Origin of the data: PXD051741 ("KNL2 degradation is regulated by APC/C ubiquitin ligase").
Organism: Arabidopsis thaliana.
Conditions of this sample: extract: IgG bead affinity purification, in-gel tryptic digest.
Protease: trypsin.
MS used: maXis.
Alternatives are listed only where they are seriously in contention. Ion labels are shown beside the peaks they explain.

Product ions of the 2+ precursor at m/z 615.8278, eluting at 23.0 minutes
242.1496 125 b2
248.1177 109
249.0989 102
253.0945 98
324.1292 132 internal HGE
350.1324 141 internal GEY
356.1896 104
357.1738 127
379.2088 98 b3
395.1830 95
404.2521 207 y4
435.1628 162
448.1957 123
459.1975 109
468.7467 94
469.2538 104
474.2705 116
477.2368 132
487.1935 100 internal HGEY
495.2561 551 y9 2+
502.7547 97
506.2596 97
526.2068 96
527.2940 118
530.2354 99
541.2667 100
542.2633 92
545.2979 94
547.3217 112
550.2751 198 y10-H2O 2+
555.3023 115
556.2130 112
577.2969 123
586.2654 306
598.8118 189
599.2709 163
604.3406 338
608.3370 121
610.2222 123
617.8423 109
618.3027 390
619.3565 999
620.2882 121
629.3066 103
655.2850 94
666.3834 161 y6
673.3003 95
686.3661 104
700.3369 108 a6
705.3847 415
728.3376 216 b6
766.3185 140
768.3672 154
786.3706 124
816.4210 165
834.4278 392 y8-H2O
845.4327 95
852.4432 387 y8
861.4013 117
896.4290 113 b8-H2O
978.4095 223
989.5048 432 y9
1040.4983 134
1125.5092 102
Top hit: LQHGEYVSLGK 0.99
PTMs: none | Elemental formula: C55H87N15O17 | Monoisotopic mass: 1229.6404 Da | Mass error: +0.5 ppm | Intensity explained: 31% | Bond coverage: 5 of 10 | Residues whose order the peaks leave open: L1-Q2, G4-E5, S8-K11